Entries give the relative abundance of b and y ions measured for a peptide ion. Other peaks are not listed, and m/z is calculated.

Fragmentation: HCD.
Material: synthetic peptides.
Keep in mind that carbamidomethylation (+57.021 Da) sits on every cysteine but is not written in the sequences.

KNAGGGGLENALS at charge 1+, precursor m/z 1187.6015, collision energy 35
```text
(219.134 3) (y2)
(243.145 14) (b2)
(314.182 44) (b3)
(371.204 13) (b4)
(404.214 4) (y4)
(428.225 38) (b5)
(485.247 38) (b6)
(533.257 5) (y5)
(542.268 82) (b7)
(655.352 79) (b8)
(703.362 2) (y7)
(784.395 100) (b9)
(817.405 4) (y9)
(874.427 6) (y10)
(898.438 67) (b10)
(945.464 7) (y11)
(969.475 85) (b11)
(1059.506 4) (y12)
(1082.559 72) (b12)
```

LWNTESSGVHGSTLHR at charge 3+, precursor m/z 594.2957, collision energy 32
```text
(175.119 21) (y1)
(300.171 40) (b2)
(312.178 7) (y2)
(404.215 18) (y7(2+))
(414.214 5) (b3)
(425.262 3) (y3)
(453.749 2) (y8(2+))
(482.260 7) (y9(2+))
(515.261 2) (b4)
(525.776 10) (y10(2+))
(569.292 30) (y11(2+))
(613.342 7) (y5)
(633.813 24) (y12(2+))
(670.363 39) (y6)
(684.337 39) (y13(2+))
(741.358 100) (y14(2+))
(807.422 41) (y7)
(834.398 16) (y15(2+))
(906.490 3) (y8)
(963.512 10) (y9)
(1050.544 7) (y10)
(1137.576 11) (y11)
(1266.619 5) (y12)
```

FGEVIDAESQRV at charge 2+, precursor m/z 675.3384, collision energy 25
```text
(118.086 1) (y1)
(205.097 29) (b2)
(274.187 7) (y2)
(334.140 100) (b3)
(402.246 6) (y3)
(402.696 1) (y7(2+))
(433.208 70) (b4)
(459.238 4) (y8(2+))
(489.278 27) (y4)
(508.772 3) (y9(2+))
(546.292 20) (b5)
(573.293 3) (y10(2+))
(601.804 2) (y11(2+))
(616.799 10) (b11(2+))
(618.321 26) (y5)
(661.319 8) (b6)
(689.358 35) (y6)
(732.356 4) (b7)
(804.385 100) (y7)
(861.399 3) (b8)
(917.469 86) (y8)
(948.431 1) (b9)
(1016.537 23) (y9)
(1076.490 1) (b10)
(1145.580 3) (y10)
(1202.601 6) (y11)
```

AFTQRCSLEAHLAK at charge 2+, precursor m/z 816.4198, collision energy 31
```text
(147.113 7) (y1)
(218.150 8) (y2)
(219.113 4) (b2)
(331.234 21) (y3)
(468.293 10) (y4)
(482.737 2) (b8(2+))
(539.330 10) (y5)
(547.258 11) (b9(2+))
(582.777 7) (b10(2+))
(604.320 3) (b5)
(651.306 100) (b11(2+))
(668.373 4) (y6)
(707.367 3) (y12(2+))
(707.848 57) (b12(2+))
(743.367 46) (b13(2+))
(851.383 3) (b7)
(964.467 5) (b8)
(1028.519 4) (y9)
(1093.510 30) (b9)
(1164.547 65) (b10)
(1301.606 19) (b11)
(1414.690 6) (b12)
```

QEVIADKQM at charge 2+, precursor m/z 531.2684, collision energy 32
```text
(150.058 57) (y1)
(258.108 68) (b2)
(278.117 32) (y2)
(353.184 11) (y6(2+))
(357.177 28) (b3)
(392.714 11) (b7(2+))
(406.212 33) (y3)
(456.743 8) (b8(2+))
(467.239 7) (y8(2+))
(521.239 37) (y4)
(592.276 100) (y5)
(705.360 44) (y6)
(804.428 37) (y7)
```

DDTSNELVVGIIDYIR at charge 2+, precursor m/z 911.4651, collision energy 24
```text
(175.119 6) (y1)
(231.061 2) (b2)
(288.203 4) (y2)
(332.109 4) (b3)
(419.141 1) (b4)
(451.266 7) (y3)
(533.184 2) (b5)
(566.293 16) (y4)
(662.226 22) (b6)
(679.377 28) (y5)
(775.310 20) (b7)
(792.461 12) (y6)
(796.438 1) (y14(2+))
(849.483 100) (y7)
(874.379 26) (b8)
(948.551 91) (y8)
(973.447 17) (b9)
(1030.469 6) (b10)
(1047.620 50) (y9)
(1143.553 6) (b11)
(1160.704 26) (y10)
(1256.637 1) (b12)
(1289.746 7) (y11)
(1403.789 5) (y12)
(1490.821 2) (y13)
```

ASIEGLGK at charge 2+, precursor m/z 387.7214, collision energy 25
```text
(147.113 4) (y1)
(159.076 34) (b2)
(204.134 23) (y2)
(272.160 2) (b3)
(308.687 23) (y6(2+))
(317.218 6) (y3)
(352.203 6) (y7(2+))
(374.240 53) (y4)
(401.203 1) (b4)
(503.282 100) (y5)
(616.366 94) (y6)
(703.398 53) (y7)
```

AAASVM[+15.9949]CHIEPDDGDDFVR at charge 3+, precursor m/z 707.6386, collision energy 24
```text
(143.081 65) (b2)
(175.119 5) (y1)
(214.119 24) (b3)
(274.187 1) (y2)
(301.151 10) (b4)
(400.219 4) (b5)
(421.256 5) (y3)
(422.676 1) (b8(2+))
(479.218 2) (b9(2+))
(518.223 68) (y9(2+))
(536.283 7) (y4)
(543.739 13) (b10(2+))
(547.254 2) (b6)
(582.744 2) (y10(2+))
(592.265 1) (b11(2+))
(639.286 1) (y11(2+))
(649.779 1) (b12(2+))
(651.310 4) (y5)
(787.831 18) (y13(2+))
(823.358 14) (y7)
(844.344 1) (b8)
(861.348 53) (y14(2+))
(910.883 37) (y15(2+))
(938.385 8) (y8)
(954.399 89) (y16(2+))
(957.428 3) (b9)
(989.917 100) (y17(2+))
(1025.436 5) (y18(2+))
(1035.438 50) (y9)
(1086.471 13) (b10)
(1164.480 10) (y10)
(1277.564 4) (y11)
(1414.623 1) (y12)
```

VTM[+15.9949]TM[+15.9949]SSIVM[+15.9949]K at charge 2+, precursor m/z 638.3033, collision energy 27
```text
(147.113 16) (y1)
(201.123 25) (b2)
(294.148 49) (y2)
(348.159 11) (b3)
(393.217 41) (y3)
(414.204 1) (y7(2+))
(449.206 10) (b4)
(464.728 5) (y8(2+))
(538.245 80) (y9(2+))
(588.769 100) (y10(2+))
(593.333 17) (y5)
(596.242 8) (b5)
(680.365 46) (y6)
(683.274 5) (b6)
(770.306 3) (b7)
(827.400 33) (y7)
(883.390 8) (b8)
(928.448 82) (y8)
(982.458 7) (b9)
(1075.483 38) (y9)
(1129.494 4) (b10)
(1176.531 6) (y10)
```

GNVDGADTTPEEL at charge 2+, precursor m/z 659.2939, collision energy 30
```text
(132.102 25) (y1)
(172.072 30) (b2)
(261.145 10) (y2)
(271.140 9) (b3)
(386.167 5) (b4)
(390.187 2) (y3)
(487.240 100) (y4)
(514.226 13) (b6)
(588.288 14) (y5)
(730.300 5) (b8)
(804.362 3) (y7)
(831.348 12) (b9)
(1057.443 4) (b11)
(1186.486 2) (b12)
```